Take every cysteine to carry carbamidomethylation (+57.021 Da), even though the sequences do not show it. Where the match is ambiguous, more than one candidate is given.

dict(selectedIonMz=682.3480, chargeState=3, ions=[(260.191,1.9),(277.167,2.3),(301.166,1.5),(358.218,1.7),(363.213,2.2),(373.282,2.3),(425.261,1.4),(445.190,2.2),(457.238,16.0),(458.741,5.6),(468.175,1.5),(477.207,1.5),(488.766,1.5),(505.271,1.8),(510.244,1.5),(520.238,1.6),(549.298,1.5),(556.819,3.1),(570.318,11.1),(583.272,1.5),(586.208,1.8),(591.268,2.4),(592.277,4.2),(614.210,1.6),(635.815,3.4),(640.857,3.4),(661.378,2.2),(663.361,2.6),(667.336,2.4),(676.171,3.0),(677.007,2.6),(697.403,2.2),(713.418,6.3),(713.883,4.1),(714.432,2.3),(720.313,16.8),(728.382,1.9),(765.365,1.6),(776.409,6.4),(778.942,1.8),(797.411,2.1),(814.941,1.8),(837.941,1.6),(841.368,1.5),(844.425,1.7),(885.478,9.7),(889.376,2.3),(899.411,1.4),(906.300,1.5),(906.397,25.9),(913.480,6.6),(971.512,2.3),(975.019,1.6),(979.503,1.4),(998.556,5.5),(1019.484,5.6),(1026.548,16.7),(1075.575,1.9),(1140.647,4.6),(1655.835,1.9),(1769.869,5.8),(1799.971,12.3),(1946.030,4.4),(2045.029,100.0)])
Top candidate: FRPFLDHLIWEAEDTR, 99%
PTMs: none | Calculated mass: 2044.0167 Da | Precursor mass error: +2.7 ppm | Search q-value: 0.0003 | Protein: Laminin subunit beta-2 (LAMB2, P55268) | Residues: 560-575 | Species: Homo sapiens
Peak annotations:
y7-17^2+ 445.190
b7^2+ 457.238
b8-17^2+ 505.271
y8^2+ 510.244
y4 520.238
b9^2+ 570.318
y5 591.268
b5 661.378
b10^2+ 663.361
y6 720.313
b6 776.409
a7 885.478
y7-17 889.376
y7 906.397
b7 913.480
a8 998.556
y8 1019.484
b8 1026.548
b14 1769.869
p 2045.029

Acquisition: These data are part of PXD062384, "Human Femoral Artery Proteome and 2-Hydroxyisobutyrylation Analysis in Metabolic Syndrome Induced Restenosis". The material is from Homo sapiens. Proteolytic enzyme: trypsin. Mass spectrometer used: timsTOF Pro. Note that fragments of known charge are reported as if singly charged.